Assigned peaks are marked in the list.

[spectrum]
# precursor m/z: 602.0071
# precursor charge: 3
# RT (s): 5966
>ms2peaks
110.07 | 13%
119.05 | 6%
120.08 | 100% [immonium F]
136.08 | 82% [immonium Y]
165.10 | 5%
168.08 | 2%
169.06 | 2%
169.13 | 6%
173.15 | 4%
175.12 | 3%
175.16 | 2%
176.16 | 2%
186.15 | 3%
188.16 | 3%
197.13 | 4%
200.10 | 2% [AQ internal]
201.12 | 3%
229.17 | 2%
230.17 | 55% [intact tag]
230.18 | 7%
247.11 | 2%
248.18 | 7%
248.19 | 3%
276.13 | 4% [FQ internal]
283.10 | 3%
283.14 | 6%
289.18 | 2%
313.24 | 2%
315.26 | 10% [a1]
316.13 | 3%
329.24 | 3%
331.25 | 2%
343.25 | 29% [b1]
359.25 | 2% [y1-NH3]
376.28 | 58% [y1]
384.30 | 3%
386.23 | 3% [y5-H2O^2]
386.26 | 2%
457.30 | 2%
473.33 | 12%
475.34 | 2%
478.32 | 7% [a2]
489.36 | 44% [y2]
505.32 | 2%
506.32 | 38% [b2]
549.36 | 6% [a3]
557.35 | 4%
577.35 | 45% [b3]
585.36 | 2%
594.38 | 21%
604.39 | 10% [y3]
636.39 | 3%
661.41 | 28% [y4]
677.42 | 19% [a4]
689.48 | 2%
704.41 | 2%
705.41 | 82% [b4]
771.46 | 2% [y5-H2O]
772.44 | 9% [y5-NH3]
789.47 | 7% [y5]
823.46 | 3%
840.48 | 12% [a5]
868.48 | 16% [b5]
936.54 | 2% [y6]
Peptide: [TMT6plex]-LYAQYFQGDLK[TMT6plex] (prob. 0.99)
Formula: C80[13C]8H132N16[15N]2O22; Theoretical neutral mass: 1802.9973 Da; Precursor error: +1.2 ppm; Backbone bonds with an ion: 10 of 10; Organism: Homo sapiens; Order taken from the database: none

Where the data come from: organism=Homo sapiens. Conditions of this sample: run type: fraction series; material: cells; fraction: 6. Protease used: trypsin. Fragmentation: HCD; instrument: Q Exactive HF.